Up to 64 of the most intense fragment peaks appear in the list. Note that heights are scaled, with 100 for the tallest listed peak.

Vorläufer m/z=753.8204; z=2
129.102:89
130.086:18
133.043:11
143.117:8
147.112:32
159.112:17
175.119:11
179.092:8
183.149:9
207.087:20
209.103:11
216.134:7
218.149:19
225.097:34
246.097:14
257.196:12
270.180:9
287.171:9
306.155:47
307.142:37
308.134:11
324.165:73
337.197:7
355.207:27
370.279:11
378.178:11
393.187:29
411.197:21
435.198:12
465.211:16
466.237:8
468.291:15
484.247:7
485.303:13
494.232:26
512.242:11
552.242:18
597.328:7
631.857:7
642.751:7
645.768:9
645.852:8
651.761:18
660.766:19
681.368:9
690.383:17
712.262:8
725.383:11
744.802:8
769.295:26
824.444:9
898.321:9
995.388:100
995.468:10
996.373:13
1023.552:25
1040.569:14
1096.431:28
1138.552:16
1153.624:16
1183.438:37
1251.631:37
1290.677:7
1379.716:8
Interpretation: SVHSTPEGC[Carbamidomethyl]SSAC[Carbamidomethyl]K, probability 0.99
Mods: carbamidomethylation on C9 and carbamidomethylation on C13
Molecular formula: C58H95N19O24S2
Calculated monoisotopic mass: 1505.6239 Da
Error: +1.6 ppm
Backbone bonds with an ion: 10 of 13
Protein match: Insulin-like growth factor 2 mRNA-binding protein 1 (IGF2BP1, Q9NZI8)
Residues: 245-258
Organism: Homo sapiens
Order not fixed by the main ion series: S1-V2, P6-E7, G8-C9
Fragment annotation: 129.102 = y1-H2O, 130.086 = y1-NH3, 133.043 = imm C(cam), 147.112 = y1, 159.112 = a2, 207.087 = HS-H2O internal, 225.097 = HS internal, 306.155 = b3-H2O, 307.142 = y2, 324.165 = b3, 378.178 = y3, 393.187 = b4-H2O, 411.197 = b4, 465.211 = y4, 484.247 = a5, 494.232 = b5-H2O, 512.242 = b5, 552.242 = y5, 651.761 = y12-H2O^2, 660.766 = y12^2, 769.295 = y7, 995.388 = y9, 1096.431 = y10

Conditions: Species sampled: Homo sapiens. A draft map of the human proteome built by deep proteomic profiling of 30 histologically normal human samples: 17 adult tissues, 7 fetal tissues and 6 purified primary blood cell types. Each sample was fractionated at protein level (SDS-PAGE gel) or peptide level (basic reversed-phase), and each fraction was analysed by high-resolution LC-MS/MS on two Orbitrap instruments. Recorded for this sample: clinical group: histologically normal; time: fetal; material: liver; extract: basic reversed-phase peptide fractionation; method: basic reversed-phase fractionation, LTQ Orbitrap Elite; fraction: 34. Note that fragmentation was by HCD.